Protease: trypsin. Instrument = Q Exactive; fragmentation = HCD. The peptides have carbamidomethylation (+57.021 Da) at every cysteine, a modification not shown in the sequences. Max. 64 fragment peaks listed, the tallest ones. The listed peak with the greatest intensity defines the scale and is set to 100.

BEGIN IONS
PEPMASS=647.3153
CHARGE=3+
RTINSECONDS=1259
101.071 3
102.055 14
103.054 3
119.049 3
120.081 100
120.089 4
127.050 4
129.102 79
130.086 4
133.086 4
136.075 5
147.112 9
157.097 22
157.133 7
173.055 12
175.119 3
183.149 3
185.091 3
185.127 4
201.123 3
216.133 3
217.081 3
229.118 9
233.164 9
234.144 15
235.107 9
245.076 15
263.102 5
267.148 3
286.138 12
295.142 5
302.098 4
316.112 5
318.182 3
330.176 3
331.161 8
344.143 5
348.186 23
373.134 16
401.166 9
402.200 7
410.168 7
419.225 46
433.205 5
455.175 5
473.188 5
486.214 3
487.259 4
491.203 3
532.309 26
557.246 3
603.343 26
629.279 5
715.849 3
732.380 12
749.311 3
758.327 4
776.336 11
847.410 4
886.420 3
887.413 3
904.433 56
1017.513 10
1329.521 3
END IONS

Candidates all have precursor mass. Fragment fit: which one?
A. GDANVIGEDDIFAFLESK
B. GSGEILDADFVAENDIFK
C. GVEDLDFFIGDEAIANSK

Which one? C, GVEDLDFFIGDEAIANSK. Match counts for b and y ions: 3 for A, 1 for B and 15 for C.

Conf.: almost certain
Ion assignments: 147.112: y1 | 234.144: y2 | 348.186: y3 | 419.225: y4 | 532.309: y5 | 603.343: y6 | 732.380: y7 | 847.410: y8 | 904.433: y9 | 1017.513: y10 | 157.097: b2 | 286.138: b3 | 401.166: b4 | 629.279: b6 | 776.336: b7 | 130.086: y1-NH3 | 216.133: y2-H2O | 330.176: y3-H2O | 331.161: y3-NH3 | 402.200: y4-NH3 | 886.420: y9-H2O | 887.413: y9-NH3 | 758.327: b7-H2O | 129.102: a2 | 157.133: int. AI-CO | 173.055: int. GD | 185.127: int. AI | 201.123: int. VE-CO | 217.081: int. ED-CO | 229.118: int. VE | 235.107: int. DF-CO | 245.076: int. ED | 263.102: int. DF | 267.148: int. FF-CO | 295.142: int. FF | 302.098: int. GDE | 316.112: int. DEA | 318.182: int. FIG | 344.143: int. VED | 373.134: int. GDEA | 410.168: int. DFF | 433.205: int. FIGD | 473.188: int. EDLD | 102.055: imm E | 120.081: imm F